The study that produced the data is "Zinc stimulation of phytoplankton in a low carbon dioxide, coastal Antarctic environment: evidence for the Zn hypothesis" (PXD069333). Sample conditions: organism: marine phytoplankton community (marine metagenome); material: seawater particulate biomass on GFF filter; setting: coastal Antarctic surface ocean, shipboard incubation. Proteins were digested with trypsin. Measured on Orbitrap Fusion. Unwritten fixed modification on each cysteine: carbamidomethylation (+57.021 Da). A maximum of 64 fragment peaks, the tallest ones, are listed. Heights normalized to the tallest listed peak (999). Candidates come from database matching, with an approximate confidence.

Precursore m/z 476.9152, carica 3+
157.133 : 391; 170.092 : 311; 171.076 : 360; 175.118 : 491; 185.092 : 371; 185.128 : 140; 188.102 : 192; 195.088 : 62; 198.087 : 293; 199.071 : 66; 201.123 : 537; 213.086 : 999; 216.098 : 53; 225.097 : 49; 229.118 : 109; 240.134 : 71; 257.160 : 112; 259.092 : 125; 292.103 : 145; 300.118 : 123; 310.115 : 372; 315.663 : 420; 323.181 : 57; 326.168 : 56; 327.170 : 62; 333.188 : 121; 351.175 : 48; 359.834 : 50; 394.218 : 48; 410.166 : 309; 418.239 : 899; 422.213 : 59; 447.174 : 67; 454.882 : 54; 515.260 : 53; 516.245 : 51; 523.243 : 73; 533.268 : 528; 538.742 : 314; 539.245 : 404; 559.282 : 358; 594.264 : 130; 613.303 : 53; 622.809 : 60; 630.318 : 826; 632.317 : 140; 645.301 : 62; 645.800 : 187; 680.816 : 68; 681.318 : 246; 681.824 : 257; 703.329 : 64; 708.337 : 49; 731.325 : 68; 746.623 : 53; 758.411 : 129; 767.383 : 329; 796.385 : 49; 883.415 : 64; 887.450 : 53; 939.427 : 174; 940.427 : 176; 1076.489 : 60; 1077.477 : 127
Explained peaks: 175.118 [y1 +R]; 333.188 [y3 +GT]; 559.282 [y5 +PE]; 630.318 [y6 +A]; 315.663 [y6^2]; 758.411 [y7 +K]; 887.450 [y8 +E]; 622.809 [y11^2 +EEV]; 185.128 [b2 +AL]; 157.133 [a2]
Interpretation: ALEEVEKAPEGTR
Probability: 99%
Also possible: none close
Modifications: none
Intensity explained: 23%
Bond coverage: 7 of 12